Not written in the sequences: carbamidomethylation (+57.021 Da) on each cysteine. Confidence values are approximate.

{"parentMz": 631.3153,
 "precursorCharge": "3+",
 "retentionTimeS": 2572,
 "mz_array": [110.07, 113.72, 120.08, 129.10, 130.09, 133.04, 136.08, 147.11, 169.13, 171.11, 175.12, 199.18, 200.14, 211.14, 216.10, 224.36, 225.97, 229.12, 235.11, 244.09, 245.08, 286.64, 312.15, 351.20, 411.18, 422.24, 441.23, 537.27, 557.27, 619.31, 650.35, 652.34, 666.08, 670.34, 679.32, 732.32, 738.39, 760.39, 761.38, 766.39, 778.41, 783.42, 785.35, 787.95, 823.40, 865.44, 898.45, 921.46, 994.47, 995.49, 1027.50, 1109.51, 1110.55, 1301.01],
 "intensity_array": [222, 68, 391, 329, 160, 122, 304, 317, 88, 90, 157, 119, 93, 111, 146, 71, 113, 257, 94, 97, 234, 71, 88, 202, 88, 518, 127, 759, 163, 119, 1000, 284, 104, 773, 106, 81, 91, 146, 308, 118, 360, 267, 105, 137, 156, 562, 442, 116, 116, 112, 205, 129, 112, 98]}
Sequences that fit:
#1 LPTETQLDESQIDAGFK (very strong)
Mods: none
Calculated monoisotopic mass: 1890.9211 Da
Error: +1.6 ppm
Intensity explained: 72%
Bonds covered: 12 of 16
Observed mass: 1890.924 Da
Residues the ladder does not order: L1-P2, T3-E4, T5-Q6, G15-F16
What each peak is:
650.35	y6
670.34	b6
537.27	y5
865.44	y8
422.24	y4
898.45	b8
120.08	immonium F
778.41	y7
129.10	y1-H2O
147.11	y1
761.38	y7-NH3
652.34	b6-H2O
783.42	b7
229.12	LD internal
245.08	DE internal
1027.50	b9
351.20	y3
130.09	y1-NH3
760.39	y7-H2O
216.10	SQ internal
1109.51	y10
441.23	b4
766.39	b7-NH3
994.47	y9
211.14	b2
244.09	DAG internal

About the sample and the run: The sample was obtained from Scophthalmus maximus. Sample details: material: liver lipid droplets; time: 48 hours post-injection; treatment: PBS injection (control). The digestion used trypsin. Run on Q Exactive HF, fragmented with HCD.